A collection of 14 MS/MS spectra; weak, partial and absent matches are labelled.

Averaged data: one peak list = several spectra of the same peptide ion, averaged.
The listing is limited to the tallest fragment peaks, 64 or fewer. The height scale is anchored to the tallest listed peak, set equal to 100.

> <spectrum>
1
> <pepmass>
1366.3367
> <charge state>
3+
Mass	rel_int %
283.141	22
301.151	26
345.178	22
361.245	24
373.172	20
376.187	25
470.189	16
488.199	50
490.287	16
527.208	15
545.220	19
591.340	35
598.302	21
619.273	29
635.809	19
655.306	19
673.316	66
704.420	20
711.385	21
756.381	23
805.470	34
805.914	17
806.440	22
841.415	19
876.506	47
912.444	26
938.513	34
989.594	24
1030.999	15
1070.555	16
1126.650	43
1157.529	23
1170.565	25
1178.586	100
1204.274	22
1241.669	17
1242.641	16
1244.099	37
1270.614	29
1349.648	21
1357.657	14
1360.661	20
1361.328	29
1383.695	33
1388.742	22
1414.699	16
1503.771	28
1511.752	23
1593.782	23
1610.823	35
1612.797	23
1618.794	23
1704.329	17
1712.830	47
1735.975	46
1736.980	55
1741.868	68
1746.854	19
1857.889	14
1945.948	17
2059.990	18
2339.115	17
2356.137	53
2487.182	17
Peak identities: 361.25 (y3), 490.29 (y4), 591.34 (y5), 704.42 (y6), 805.47 (y7), 876.51 (y8), 989.59 (y9), 1126.65 (y10), 1241.67 (y11), 1388.74 (y12), 1503.77 (y13), 1618.79 (y14), 1746.85 (y15), 1945.95 (y17), 2059.99 (y18), 2356.14 (y21), 1178.59 (y21 2+), 2487.18 (y22), 1244.10 (y22 2+), 1357.66 (y24 2+), 1712.83 (y32 2+), 373.17 (b4), 488.20 (b5), 545.22 (b6), 673.32 (b7), 841.42 (b9), 912.44 (b10), 1157.53 (b13), 1270.61 (b14), 635.81 (b14 2+), 1383.70 (b15), 1511.75 (b16), 756.38 (b16 2+), 1610.82 (b17), 805.91 (b17 2+), 1741.87 (b18), 1857.89 (y16-NH3), 2339.12 (y21-NH3), 1704.33 (y32-NH3 2+), 470.19 (b5-H2O), 527.21 (b6-H2O), 655.31 (b7-H2O), 1593.78 (b17-NH3), 345.18 (a4), 1360.66 (p-NH3 3+), 301.15 (internal DGK)
Rank 1: TGDVDGKPAAGGMLLQVMPAQNAQQDDFDHLATLTETIK
Confidence in the match: 99%
From protein: 33 kDa chaperonin (hslO, P0A6Y5)

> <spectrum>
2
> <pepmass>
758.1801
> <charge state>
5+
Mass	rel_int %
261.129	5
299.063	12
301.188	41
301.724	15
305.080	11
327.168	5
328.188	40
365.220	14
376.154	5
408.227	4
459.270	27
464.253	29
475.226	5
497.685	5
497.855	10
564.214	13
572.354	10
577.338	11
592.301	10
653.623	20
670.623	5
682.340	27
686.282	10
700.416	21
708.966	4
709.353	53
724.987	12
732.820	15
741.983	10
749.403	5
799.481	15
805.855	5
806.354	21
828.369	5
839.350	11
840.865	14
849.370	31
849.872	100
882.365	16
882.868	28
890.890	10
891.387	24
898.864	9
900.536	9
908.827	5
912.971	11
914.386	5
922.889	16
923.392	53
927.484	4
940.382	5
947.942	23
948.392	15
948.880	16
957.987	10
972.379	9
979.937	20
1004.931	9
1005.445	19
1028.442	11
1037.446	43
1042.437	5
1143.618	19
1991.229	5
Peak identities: 459.27 (y4), 572.35 (y5), 700.42 (y6), 799.48 (y7), 900.54 (y8), 1143.62 (y10), 682.34 (b20 3+)
Rank 1: TTTVN(+0.98)GGTVHFKGEVVNAAC(+57.02)AVDAGSVDQTVQLGQVR
Confidence in the match: 45%
Also possible: TTTVNGGTVHFKGEVVN(+0.98)AAC(+57.02)AVDAGSVDQTVQLGQVR (15%)
The doubt is over which residue is modified.

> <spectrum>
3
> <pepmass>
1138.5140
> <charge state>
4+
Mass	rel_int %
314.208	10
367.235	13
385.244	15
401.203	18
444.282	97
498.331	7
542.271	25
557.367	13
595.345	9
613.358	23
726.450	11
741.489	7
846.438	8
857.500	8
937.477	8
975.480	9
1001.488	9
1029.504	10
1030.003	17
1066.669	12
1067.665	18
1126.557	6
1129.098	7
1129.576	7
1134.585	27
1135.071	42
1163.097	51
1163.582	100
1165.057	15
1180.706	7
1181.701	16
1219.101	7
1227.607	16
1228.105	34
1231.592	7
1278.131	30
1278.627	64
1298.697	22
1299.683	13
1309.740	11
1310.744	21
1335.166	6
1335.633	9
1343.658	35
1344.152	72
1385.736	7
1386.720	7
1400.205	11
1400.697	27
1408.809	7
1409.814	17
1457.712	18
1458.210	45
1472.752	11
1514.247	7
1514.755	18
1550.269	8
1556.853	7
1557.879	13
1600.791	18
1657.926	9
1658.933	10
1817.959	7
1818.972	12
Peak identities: 846.44 (y8), 975.48 (y9), 1298.70 (y12), 1385.74 (y13), 1472.75 (y14), 1030.00 (y20 2+), 1457.71 (y28-H2O 2+), 1458.21 (y28-NH3 2+), 1299.68 (y12 13C), 1386.72 (y13 13C)
Rank 1: TVMSEM(+15.99)GYAMMGSGVASGEDRAEEAAEMAISSPLLEDIDLSGAR
Confidence in the match: 15%
Also possible: TVMSEMGYAM(+15.99)MGSGVASGEDRAEEAAEMAISSPLLEDIDLSGAR (15%); TVMSEMGYAMM(+15.99)GSGVASGEDRAEEAAEMAISSPLLEDIDLSGAR (15%); TVMSEMGYAMMGSGVASGEDRAEEAAEM(+15.99)AISSPLLEDIDLSGAR (5%)
The doubt is over which residue is modified.

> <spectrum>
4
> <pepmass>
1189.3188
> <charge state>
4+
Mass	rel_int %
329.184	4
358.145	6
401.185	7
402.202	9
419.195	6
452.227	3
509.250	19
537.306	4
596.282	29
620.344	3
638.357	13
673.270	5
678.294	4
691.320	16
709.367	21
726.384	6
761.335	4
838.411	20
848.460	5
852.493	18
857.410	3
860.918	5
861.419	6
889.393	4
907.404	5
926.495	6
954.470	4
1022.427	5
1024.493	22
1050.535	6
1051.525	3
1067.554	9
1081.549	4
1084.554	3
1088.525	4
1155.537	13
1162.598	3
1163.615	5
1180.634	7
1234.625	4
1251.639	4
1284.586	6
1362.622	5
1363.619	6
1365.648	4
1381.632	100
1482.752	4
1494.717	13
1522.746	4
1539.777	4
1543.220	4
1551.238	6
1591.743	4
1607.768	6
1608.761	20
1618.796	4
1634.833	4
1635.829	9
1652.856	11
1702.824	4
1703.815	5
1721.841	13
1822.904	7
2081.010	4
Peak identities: 452.23 (y3), 509.25 (y4), 596.28 (y5), 709.37 (y6), 838.41 (y7), 1024.49 (y8), 1155.54 (y9), 1284.59 (y10), 1381.63 (y11), 691.32 (y11 2+), 1494.72 (y12), 1608.76 (y13), 1721.84 (y14), 861.42 (y14 2+), 1822.90 (y15), 1551.24 (y28 2+), 1607.77 (y29 2+), 402.20 (b4), 726.38 (b7), 954.47 (b9), 1067.55 (b10), 1180.63 (b11), 1363.62 (y11-H2O), 1591.74 (y13-NH3), 1703.82 (y14-H2O), 1050.54 (b10-NH3), 1163.62 (b11-NH3), 1522.75 (b15-H2O), 1635.83 (b16-H2O), 329.18 (internal TLN), 358.15 (internal PEM), 419.20 (internal PYGT), 673.27 (internal PEMWE), 1051.53 (b10-NH3 13C)
Rank 1: SSINPNLNNILGN(+0.98)MGLPYGTMGATQN(+0.98)GSLTLNLPEMWEISGYNR
Confidence in the match: 75%
Also possible: SSINPNLNNILGNMGLPYGTMGATQ(+0.98)N(+0.98)GSLTLNLPEMWEISGYNR (5%); SSINPNLNNILGNMGLPYGTMGATQN(+0.98)GSLTLN(+0.98)LPEMWEISGYNR (5%)
The doubt is over which residue is modified.

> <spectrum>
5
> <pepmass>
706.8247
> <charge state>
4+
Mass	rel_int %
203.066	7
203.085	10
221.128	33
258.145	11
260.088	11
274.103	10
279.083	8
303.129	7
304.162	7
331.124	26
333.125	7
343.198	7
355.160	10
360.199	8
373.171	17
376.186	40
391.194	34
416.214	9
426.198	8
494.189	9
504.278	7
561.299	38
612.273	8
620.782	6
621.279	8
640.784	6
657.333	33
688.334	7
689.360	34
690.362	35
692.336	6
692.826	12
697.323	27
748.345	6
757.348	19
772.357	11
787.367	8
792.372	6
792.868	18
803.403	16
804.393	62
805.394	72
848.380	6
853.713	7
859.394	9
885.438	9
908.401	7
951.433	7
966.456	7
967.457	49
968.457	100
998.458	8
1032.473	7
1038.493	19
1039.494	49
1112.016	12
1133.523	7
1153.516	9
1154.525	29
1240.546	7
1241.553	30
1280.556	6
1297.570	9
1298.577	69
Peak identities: 692.83 (y12 2+), 757.35 (y13 2+), 792.87 (y14 2+), 1112.02 (y20 2+), 787.37 (y21 3+), 859.39 (y23 3+), 998.46 (b9), 620.78 (b11 2+), 373.17 (y3-H2O), 748.35 (y13-H2O 2+), 848.38 (y15-NH3 2+), 612.27 (b11-NH3 2+), 221.13 (a2), 621.28 (b11 2+ 13C)
Rank 1: TFDTHPEGLNQAEVESAREQHGEN(+0.98)K
Confidence in the match: 90%
From protein: Magnesium-transporting ATPase, P-type 1 (mgtA, P0ABB8)

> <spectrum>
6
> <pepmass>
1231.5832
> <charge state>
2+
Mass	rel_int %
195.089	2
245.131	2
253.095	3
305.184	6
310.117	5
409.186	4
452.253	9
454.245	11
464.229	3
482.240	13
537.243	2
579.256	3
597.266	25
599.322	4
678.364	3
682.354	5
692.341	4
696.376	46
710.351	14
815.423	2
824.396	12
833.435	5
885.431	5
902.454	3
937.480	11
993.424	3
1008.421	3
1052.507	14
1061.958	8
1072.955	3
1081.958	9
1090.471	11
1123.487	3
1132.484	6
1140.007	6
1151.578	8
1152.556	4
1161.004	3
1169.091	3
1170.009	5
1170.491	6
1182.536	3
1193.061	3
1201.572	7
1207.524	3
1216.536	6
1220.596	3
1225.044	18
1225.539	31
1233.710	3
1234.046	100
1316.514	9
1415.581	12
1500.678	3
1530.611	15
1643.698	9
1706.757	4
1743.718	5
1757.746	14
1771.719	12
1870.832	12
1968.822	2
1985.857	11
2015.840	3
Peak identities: 305.18 (y3), 452.25 (y4), 599.32 (y5), 696.38 (y6), 833.44 (y7), 482.24 (b5), 597.27 (b6), 710.35 (b7), 824.40 (b8), 937.48 (b9), 1052.51 (b10), 1151.58 (b11), 678.36 (y6-H2O), 815.42 (y7-H2O), 464.23 (b5-H2O), 579.26 (b6-H2O), 692.34 (b7-H2O), 454.25 (a5), 682.35 (a7), 310.12 (internal GHD), 409.19 (internal VGHD)
Rank 1: STVGHDLNLDVC(+57.02)SKCHPFFTGK
Confidence in the match: 99%
From protein: Large ribosomal subunit protein bL31 (rpmE, P0A7M9)

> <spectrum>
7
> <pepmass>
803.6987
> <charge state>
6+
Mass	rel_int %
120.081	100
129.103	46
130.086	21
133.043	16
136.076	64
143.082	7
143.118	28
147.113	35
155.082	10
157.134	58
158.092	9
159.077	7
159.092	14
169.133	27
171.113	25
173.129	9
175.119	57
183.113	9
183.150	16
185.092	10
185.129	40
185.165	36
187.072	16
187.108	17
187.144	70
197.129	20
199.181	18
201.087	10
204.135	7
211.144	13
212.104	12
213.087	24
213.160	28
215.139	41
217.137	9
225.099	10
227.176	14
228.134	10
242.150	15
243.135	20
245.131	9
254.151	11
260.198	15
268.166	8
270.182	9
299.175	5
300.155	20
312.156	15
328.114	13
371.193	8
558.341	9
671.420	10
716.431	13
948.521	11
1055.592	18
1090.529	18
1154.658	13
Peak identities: 147.11 (y1), 260.20 (y2), 948.52 (y9), 215.14 (b2), 129.10 (y1-H2O), 130.09 (y1-NH3), 671.42 (y7-H2O), 197.13 (b2-H2O), 268.17 (b3-H2O), 187.14 (a2), 242.15 (internal LAG), 300.16 (internal EGI), 120.08 (imm F), 133.04 (imm C(cam)), 136.08 (imm Y)
Rank 1: TLAAQFN(+0.98)RPGHDIVDHYTYAFM(+15.99)GDGC(+57.02)MMEGISHEVC(+57.02)SLAGTLK
Confidence in the match: 20%
Also possible: TLAAQFN(+0.98)RPGHDIVDHYTYAFMGDGC(+57.02)MM(+15.99)EGISHEVC(+57.02)SLAGTLK (20%); TLAAQFN(+0.98)RPGHDIVDHYTYAFMGDGC(+57.02)M(+15.99)MEGISHEVC(+57.02)SLAGTLK (20%)
The doubt is over which residue is modified.

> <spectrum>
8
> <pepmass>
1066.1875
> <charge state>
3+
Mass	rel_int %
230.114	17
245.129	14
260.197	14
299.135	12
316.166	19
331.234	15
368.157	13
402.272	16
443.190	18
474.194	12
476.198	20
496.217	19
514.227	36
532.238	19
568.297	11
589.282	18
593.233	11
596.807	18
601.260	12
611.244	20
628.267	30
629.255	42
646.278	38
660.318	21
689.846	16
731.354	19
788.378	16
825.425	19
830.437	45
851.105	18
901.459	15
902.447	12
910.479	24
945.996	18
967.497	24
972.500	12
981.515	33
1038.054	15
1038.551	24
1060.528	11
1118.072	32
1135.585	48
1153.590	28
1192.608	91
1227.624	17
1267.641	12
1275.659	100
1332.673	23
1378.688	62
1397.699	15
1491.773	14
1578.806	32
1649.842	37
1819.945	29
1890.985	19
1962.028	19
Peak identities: 260.20 (y2), 331.23 (y3), 402.27 (y4), 830.44 (y9), 967.50 (y10), 1135.59 (y12), 568.30 (y12 2+), 1192.61 (y13), 596.81 (y13 2+), 1378.69 (y14), 689.85 (y14 2+), 1491.77 (y15), 1578.81 (y16), 1649.84 (y17), 825.43 (y17 2+), 1819.95 (y19), 910.48 (y19 2+), 1890.99 (y20), 946.00 (y20 2+), 1962.03 (y21), 981.52 (y21 2+), 1038.05 (y22 2+), 1118.07 (y23 2+), 1153.59 (y24 2+), 1275.66 (y26 2+), 230.11 (b3), 532.24 (b7), 972.50 (y21-H2O 2+), 299.14 (b4-H2O), 443.19 (b6-H2O), 514.23 (b7-H2O), 629.26 (b8-H2O), 245.13 (internal PF), 316.17 (internal PFA), 476.20 (internal PFAC(+57.02)), 589.28 (internal PFAC(+57.02)I), 660.32 (internal PFAC(+57.02)IA), 1038.55 (y22 2+ 13C)
Rank 1: TAGSSGAN(+0.98)PFAC(+57.02)IAAGIASLWGPAHGGANEAALK
Confidence in the match: 99%
From protein: Citrate synthase (gltA, P0ABH7)

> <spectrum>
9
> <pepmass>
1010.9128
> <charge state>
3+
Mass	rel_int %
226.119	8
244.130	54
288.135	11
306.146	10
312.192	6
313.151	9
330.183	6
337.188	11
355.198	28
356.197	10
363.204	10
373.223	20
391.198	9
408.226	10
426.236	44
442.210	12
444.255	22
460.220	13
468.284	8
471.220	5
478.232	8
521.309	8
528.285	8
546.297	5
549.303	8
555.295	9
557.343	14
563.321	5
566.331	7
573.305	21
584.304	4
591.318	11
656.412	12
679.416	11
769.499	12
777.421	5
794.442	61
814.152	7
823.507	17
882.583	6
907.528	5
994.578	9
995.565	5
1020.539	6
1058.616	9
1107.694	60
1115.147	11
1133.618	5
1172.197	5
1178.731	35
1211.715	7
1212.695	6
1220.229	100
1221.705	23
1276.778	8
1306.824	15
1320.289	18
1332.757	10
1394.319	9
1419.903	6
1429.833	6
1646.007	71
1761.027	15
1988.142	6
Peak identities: 373.22 (y3), 444.26 (y4), 557.34 (y5), 656.41 (y6), 769.50 (y7), 882.58 (y8), 1107.69 (y10), 1178.73 (y11), 1306.82 (y12), 1419.90 (y13), 1646.01 (y15), 823.51 (y15 2+), 1761.03 (y16), 1172.20 (y21 2+), 1394.32 (y25 2+), 1429.83 (y26 2+), 244.13 (b3), 391.20 (b4), 478.23 (b5), 591.32 (b6), 356.20 (y3-NH3), 1211.72 (y22-H2O 2+), 226.12 (b3-H2O), 460.22 (b5-H2O), 573.31 (b6-H2O), 363.20 (a4), 563.32 (a6), 288.14 (internal AFS-H2O), 306.15 (internal AFS), 468.28 (internal PELK)
Rank 1: TAAFSLPLLQN(+0.98)LDPELKAPQILVLAPTR
Confidence in the match: 95%
From protein: ATP-dependent RNA helicase DeaD (deaD, P0A9P6)

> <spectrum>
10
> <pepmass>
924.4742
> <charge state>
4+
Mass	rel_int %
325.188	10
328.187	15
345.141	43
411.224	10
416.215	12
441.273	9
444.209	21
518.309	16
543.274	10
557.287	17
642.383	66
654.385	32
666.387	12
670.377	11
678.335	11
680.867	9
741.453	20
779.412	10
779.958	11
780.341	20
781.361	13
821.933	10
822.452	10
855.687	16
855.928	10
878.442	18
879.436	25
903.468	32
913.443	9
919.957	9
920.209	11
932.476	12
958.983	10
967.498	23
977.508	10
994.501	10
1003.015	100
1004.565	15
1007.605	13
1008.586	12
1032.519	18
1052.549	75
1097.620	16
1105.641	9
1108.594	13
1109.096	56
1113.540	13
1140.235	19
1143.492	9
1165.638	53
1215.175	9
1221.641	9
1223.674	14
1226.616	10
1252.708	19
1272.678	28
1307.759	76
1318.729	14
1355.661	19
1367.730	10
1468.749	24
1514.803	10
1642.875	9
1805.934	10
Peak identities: 411.22 (y3), 1105.64 (y10), 1252.71 (y11), 1367.73 (y12), 1514.80 (y13), 1642.88 (y14), 821.93 (y14 2+), 1805.93 (y15), 903.47 (y15 2+), 967.50 (y16 2+), 1003.02 (y17 2+), 1052.55 (y18 2+), 1109.10 (y19 2+), 1165.64 (y20 2+), 1215.18 (y21 2+), 1272.68 (y22 2+), 958.98 (y16-NH3 2+), 994.50 (y17-NH3 2+), 919.96 (p-H2O 4+), 920.21 (p-NH3 4+), 328.19 (internal DVL), 345.14 (internal TQD), 441.27 (internal DVLL), 444.21 (internal TQDV)
Rank 1: TN(+0.98)TSGFANKTQDVLLVAQYQFDFGLRPSIAYTK
Confidence in the match: 55%
Also possible: TNTSGFAN(+0.98)KTQDVLLVAQYQFDFGLRPSIAYTK (45%)
The doubt is over which residue is modified.
From protein: Outer membrane porin F (ompF, P02931)

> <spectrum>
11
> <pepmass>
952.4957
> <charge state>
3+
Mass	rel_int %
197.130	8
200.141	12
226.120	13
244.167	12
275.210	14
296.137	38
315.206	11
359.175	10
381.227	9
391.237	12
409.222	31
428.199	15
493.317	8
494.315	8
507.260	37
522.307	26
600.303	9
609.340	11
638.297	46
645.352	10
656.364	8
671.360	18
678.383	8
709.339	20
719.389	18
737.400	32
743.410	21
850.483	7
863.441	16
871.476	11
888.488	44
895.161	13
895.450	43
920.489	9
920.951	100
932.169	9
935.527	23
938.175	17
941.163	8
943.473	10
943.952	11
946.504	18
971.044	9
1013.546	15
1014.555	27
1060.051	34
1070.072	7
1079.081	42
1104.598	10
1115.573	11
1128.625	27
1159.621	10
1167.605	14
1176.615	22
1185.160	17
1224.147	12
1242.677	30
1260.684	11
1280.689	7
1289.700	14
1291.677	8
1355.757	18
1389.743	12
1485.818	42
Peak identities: 275.21 (y2), 493.32 (y4), 850.48 (y7), 1013.55 (y8), 1176.62 (y9), 1289.70 (y10), 645.35 (y10 2+), 1485.82 (y12), 743.41 (y12 2+), 1060.05 (y18 2+), 1167.61 (y20 2+), 1224.15 (y21 2+), 1280.69 (y22 2+), 296.14 (b3), 409.22 (b4), 522.31 (b5), 609.34 (b6), 737.40 (b7), 719.39 (b7-H2O), 1115.57 (b20-H2O 2+), 381.23 (a4), 494.32 (a5), 946.50 (p-H2O 3+), 359.18 (internal PFN)
Rank 1: TGHLLSQPFNSSTPVLYYNKDAFKK
Confidence in the match: 99%
From protein: sn-glycerol-3-phosphate-binding periplasmic protein UgpB (ugpB, P0AG80)

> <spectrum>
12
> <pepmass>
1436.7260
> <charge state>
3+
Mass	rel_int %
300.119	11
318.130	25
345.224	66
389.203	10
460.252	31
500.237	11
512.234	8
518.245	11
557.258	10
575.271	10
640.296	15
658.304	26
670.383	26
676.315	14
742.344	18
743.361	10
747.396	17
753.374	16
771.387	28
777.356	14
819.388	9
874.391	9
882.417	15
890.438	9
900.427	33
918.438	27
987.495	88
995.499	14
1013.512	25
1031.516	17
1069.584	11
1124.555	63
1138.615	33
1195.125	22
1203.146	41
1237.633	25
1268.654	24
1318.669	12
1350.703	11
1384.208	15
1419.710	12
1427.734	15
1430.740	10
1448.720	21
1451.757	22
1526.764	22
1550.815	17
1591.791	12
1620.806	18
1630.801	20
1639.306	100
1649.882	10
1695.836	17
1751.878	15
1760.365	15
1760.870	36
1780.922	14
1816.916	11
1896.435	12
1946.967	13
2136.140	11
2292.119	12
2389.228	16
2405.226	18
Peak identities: 345.22 (y3), 460.25 (y4), 777.36 (y7), 890.44 (y8), 987.50 (y9), 1124.56 (y10), 1237.63 (y11), 1350.70 (y12), 1451.76 (y13), 1550.82 (y14), 1649.88 (y15), 1780.92 (y16), 2136.14 (y19), 2405.23 (y22), 1203.15 (y22 2+), 1268.65 (y23 2+), 1639.31 (y30 2+), 1695.84 (y31 2+), 1760.37 (y32 2+), 1816.92 (y33 2+), 318.13 (b3), 518.25 (b5), 575.27 (b6), 676.32 (b7), 918.44 (b9), 1031.52 (b10), 1630.80 (y30-NH3 2+), 1751.88 (y32-NH3 2+), 300.12 (b3-H2O), 500.24 (b5-H2O), 557.26 (b6-H2O), 658.30 (b7-H2O), 771.39 (b8-H2O), 900.43 (b9-H2O), 1013.51 (b10-H2O), 1430.74 (p-H2O 3+), 512.23 (internal PEGVE), 1760.87 (y32 2+ 13C)
Rank 1: TTDVTGTIELPEGVEMVMPGDNIKMVVTLIHPIAMDDGLR
Confidence in the match: 99%

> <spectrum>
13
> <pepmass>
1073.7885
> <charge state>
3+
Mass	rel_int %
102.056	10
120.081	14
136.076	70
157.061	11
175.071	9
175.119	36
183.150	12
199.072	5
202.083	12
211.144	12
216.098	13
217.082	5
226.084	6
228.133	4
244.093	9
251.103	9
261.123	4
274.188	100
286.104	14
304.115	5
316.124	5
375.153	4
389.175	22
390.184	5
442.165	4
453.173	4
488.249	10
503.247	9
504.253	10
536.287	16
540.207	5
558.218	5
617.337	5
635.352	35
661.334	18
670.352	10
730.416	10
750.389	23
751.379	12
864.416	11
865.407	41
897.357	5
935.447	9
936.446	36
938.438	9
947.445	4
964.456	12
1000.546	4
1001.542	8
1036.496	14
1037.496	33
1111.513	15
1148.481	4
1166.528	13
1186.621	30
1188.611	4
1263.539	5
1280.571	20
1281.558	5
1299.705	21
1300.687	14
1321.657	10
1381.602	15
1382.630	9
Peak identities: 175.12 (y1), 274.19 (y2), 536.29 (y4), 635.35 (y5), 750.39 (y6), 865.41 (y7), 936.45 (y8), 1037.50 (y9), 1166.53 (y10), 1280.57 (y11), 1381.60 (y12), 175.07 (b2), 304.12 (b3), 375.15 (b4), 897.36 (b10), 617.34 (y5-H2O), 1263.54 (y11-NH3), 157.06 (b2-H2O), 286.10 (b3-H2O), 558.22 (b7-H2O), 199.07 (internal SE-H2O), 202.08 (internal SN), 216.10 (internal TN), 217.08 (internal SE), 226.08 (internal NE-H2O), 244.09 (internal NE), 442.17 (internal YDY), 102.06 (imm E), 120.08 (imm F), 136.08 (imm Y), 1281.56 (y11 13C)
Rank 1: SSEAGGSSSFASNN(+0.98)IYDYTNETAN(+0.98)DVFDVR
Confidence in the match: 50%
Also possible: SSEAGGSSSFASN(+0.98)NIYDYTNETAN(+0.98)DVFDVR (45%)
The doubt is over which residue is modified.
From protein: Maltoporin (lamB, P02943)

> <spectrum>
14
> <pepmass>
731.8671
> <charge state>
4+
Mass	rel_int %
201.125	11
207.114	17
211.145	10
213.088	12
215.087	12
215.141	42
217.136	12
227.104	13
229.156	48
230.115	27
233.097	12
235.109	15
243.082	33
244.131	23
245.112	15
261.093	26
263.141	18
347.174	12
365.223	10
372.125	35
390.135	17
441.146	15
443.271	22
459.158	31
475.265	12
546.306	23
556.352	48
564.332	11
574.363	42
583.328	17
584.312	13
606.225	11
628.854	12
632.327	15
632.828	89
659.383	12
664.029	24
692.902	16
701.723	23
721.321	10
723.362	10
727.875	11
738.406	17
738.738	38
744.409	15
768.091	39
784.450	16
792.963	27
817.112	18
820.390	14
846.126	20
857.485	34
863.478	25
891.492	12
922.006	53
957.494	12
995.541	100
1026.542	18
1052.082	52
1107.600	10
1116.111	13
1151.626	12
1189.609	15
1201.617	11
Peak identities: 475.27 (y4), 546.31 (y5), 659.38 (y6), 863.48 (y8), 1026.54 (y9), 1189.61 (y10), 230.12 (b2), 721.32 (b6), 820.39 (b7), 213.09 (b2-NH3)
Rank 1: TQQEAYVFAPATLSN(+0.98)IYYGFLAVNSR
Confidence in the match: 90%
From protein: Putative acyl-CoA thioester hydrolase YbhC (ybhC, P46130)

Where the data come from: Derived from Escherichia coli. MS/MS fragmentation: HCD.